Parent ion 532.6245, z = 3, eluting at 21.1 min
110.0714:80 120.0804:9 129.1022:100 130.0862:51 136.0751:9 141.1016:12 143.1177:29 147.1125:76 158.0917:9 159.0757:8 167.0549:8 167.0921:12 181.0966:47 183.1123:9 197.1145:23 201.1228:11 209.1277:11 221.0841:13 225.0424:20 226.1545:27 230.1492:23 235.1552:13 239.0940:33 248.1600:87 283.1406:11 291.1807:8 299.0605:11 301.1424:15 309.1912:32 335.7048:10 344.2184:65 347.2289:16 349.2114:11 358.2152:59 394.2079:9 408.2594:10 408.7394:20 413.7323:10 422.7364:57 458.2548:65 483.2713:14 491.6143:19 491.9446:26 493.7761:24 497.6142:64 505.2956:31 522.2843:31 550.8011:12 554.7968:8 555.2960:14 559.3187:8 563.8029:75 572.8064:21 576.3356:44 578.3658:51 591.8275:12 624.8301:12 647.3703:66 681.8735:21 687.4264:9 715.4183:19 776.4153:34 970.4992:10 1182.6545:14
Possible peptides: {"[Carbamidomethyl]-KPMVLGHEAAGTVTK": "toss-up", "KPM[Carbamidomethyl]VLGHEAAGTVTK": "long shot", "KPMVLGH[Carbamidomethyl]EAAGTVTK": "long shot"}
The fragments leave the site open.
Peak identities (top candidate):
110.0714 80 immonium H
120.0804 9 unassigned
129.1022 100 y1-H2O+
130.0862 51 y1-NH3+
136.0751 9 unassigned
141.1016 12 unassigned
143.1177 29 unassigned
147.1125 76 y1+
158.0917 9 unassigned
159.0757 8 unassigned
167.0549 8 unassigned
167.0921 12 unassigned
181.0966 47 unassigned
183.1123 9 unassigned
197.1145 23 unassigned
201.1228 11 unassigned
209.1277 11 unassigned
221.0841 13 unassigned
225.0424 20 unassigned
226.1545 27 unassigned
230.1492 23 y2-H2O+
235.1552 13 unassigned
239.0940 33 unassigned
248.1600 87 y2+
283.1406 11 unassigned
291.1807 8 unassigned
299.0605 11 unassigned
301.1424 15 unassigned
309.1912 32 unassigned
335.7048 10 unassigned
344.2184 65 unassigned
347.2289 16 y3+
349.2114 11 unassigned
358.2152 59 unassigned
394.2079 9 unassigned
408.2594 10 unassigned
408.7394 20 unassigned
413.7323 10 unassigned
422.7364 57 unassigned
458.2548 65 unassigned
483.2713 14 unassigned
491.6143 19 unassigned
491.9446 26 unassigned
493.7761 24 unassigned
497.6142 64 unassigned
505.2956 31 y5+
522.2843 31 unassigned
550.8011 12 unassigned
554.7968 8 unassigned
555.2960 14 unassigned
559.3187 8 unassigned
563.8029 75 unassigned
572.8064 21 unassigned
576.3356 44 y6+
578.3658 51 unassigned
591.8275 12 y12++
624.8301 12 unassigned
647.3703 66 y7+
681.8735 21 unassigned
687.4264 9 unassigned
715.4183 19 unassigned
776.4153 34 y8+
970.4992 10 y10+
1182.6545 14 y12+

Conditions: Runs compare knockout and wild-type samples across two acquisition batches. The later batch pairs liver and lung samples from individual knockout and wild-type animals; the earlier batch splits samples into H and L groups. Sample details: material: liver. Peptides were generated by digestion with trypsin. Fragmentation by HCD.